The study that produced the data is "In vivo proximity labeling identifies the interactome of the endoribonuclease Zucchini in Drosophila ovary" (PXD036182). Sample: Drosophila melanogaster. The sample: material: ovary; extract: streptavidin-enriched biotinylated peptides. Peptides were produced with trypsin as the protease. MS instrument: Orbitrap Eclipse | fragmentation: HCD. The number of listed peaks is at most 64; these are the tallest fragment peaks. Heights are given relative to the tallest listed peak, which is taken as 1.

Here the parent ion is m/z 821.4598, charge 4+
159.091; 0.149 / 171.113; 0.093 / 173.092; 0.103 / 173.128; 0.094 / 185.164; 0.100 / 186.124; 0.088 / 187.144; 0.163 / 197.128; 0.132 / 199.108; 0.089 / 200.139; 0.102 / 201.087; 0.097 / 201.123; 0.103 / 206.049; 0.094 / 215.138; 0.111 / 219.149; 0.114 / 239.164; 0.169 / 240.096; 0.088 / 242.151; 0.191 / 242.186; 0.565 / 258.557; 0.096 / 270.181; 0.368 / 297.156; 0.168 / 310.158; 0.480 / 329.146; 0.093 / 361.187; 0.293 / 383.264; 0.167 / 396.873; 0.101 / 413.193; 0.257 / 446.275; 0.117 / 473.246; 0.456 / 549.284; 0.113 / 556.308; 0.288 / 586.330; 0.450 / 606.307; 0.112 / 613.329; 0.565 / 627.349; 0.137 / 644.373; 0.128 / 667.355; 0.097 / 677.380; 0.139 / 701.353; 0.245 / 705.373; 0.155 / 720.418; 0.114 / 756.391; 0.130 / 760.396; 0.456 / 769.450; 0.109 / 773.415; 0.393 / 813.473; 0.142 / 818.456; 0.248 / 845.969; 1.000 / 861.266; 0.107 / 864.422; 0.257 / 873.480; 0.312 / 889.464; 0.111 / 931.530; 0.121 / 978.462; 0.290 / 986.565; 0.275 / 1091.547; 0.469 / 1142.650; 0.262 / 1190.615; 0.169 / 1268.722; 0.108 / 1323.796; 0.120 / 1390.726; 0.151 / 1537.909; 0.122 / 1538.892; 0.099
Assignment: (cam)-VLITTDLLARGIDVQQVSLVINYDLPSNR
Assignment confidence: less likely
Fragment matches: 473.246 y4 | 586.330 y5 | 701.353 y6 | 864.422 y7 | 978.462 y8 | 1091.547 y9 | 1190.615 y10 | 1390.726 y12 | 270.181 b2 | 383.264 b3 | 813.473 b7 | 1323.796 b12 | 769.450 b14^2+ | 242.186 a2